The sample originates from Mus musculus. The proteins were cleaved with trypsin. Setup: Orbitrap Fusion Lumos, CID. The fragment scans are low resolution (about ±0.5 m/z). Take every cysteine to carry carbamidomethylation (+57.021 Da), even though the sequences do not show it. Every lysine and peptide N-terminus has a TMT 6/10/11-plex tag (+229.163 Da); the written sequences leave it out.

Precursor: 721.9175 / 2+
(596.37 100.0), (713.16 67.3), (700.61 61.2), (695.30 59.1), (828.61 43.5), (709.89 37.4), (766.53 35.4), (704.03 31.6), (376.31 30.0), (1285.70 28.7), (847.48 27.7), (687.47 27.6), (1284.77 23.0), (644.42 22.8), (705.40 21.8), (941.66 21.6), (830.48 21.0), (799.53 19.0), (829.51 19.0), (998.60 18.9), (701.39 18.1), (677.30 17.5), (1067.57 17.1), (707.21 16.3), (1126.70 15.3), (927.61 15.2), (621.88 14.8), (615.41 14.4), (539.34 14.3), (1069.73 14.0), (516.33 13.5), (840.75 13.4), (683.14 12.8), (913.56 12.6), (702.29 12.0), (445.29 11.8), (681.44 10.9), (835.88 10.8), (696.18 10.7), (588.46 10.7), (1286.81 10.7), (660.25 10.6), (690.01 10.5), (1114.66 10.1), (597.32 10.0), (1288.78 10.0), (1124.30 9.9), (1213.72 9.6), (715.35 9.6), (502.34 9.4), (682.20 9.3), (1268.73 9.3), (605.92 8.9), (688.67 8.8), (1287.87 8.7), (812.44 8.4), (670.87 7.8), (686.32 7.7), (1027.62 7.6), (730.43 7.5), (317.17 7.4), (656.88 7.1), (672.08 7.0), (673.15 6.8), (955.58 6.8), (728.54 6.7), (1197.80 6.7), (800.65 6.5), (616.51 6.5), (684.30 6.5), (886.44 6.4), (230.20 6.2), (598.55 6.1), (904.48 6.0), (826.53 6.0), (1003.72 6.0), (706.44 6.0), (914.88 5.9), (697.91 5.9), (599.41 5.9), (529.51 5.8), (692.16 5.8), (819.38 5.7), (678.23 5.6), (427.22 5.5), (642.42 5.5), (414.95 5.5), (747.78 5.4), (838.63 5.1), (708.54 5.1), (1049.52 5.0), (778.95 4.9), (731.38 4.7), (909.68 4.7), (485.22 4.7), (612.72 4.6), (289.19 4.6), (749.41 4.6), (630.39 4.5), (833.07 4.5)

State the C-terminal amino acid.
R = arginine.

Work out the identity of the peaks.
[(502.34, "y4"), (615.41, "y5 +L"), (728.54, "y6 +I"), (799.53, "y7 +A"), (927.61, "y8 +Q"), (998.60, "y9 +A"), (1126.70, "y10 +Q"), (317.17, "b1 +S"), (445.29, "b2 +Q"), (516.33, "b3 +A"), (644.42, "b4 +Q"), (715.35, "b5 +A"), (828.61, "b6 +I"), (941.66, "b7 +L"), (1069.73, "b8 +Q"), (1197.80, "b9 +Q"), (1268.73, "b10 +A"), (485.22, "y4-NH3"), (427.22, "b2-H2O"), (289.19, "a1"), (687.47, "a5"), (713.16, "precursor-H2O^2+"), (800.65, "y7 isotope"), (829.51, "b6 isotope")]

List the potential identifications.
SQAQAILQQAR (99%)